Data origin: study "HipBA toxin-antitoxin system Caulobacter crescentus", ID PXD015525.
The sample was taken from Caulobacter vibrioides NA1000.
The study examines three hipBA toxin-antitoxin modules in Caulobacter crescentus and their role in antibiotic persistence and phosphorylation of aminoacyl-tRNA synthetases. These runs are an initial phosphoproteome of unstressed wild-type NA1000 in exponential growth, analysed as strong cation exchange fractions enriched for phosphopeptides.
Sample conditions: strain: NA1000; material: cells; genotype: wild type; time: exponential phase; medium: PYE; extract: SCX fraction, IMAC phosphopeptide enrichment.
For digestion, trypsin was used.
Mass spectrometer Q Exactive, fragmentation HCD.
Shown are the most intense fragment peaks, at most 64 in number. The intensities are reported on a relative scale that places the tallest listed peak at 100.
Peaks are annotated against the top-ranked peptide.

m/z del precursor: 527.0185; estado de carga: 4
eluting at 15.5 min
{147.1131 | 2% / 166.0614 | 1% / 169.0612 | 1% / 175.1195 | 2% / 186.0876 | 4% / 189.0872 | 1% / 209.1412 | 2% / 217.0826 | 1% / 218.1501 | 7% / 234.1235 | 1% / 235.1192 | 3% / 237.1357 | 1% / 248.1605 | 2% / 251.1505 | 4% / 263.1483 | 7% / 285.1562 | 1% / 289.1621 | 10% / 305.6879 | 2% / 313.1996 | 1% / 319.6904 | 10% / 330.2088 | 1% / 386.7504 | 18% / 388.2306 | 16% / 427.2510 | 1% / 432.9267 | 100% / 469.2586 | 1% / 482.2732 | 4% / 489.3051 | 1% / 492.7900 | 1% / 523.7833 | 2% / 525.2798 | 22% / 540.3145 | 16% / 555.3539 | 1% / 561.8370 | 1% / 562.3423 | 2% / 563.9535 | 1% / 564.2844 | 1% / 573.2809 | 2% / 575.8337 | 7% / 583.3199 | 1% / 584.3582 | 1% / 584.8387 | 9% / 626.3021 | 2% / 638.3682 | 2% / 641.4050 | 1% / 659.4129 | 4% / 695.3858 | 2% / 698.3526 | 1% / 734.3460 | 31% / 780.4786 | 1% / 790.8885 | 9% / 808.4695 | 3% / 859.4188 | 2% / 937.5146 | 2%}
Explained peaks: 175.1195: y1 +R | 289.1621: y3 +GG | 388.2306: y4 +V | 263.1483: y5++ +H | 638.3682: y6 +L | 319.6904: y6++ | 217.0826: b2 +SE | 734.3460: b13++ | 790.8885: b14++ +L | 859.4188: b15++ +H | 573.2809: b15+++ | 189.0872: a2
Possible identities:
- SEETEGRRPNPVDLHVGGR, probability 0.90
Mods: none
Monoisotopic mass: 2104.0410 Da
Mass error: +1.9 ppm
Share of listed intensity explained: 27%
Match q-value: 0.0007
Protein match: HipB-related transcriptional regulatory protein (CCNA_03267, A0A0H3CB76)
Protein's organism: Caulobacter vibrioides
Order taken from the database: S1-E2, E3-D13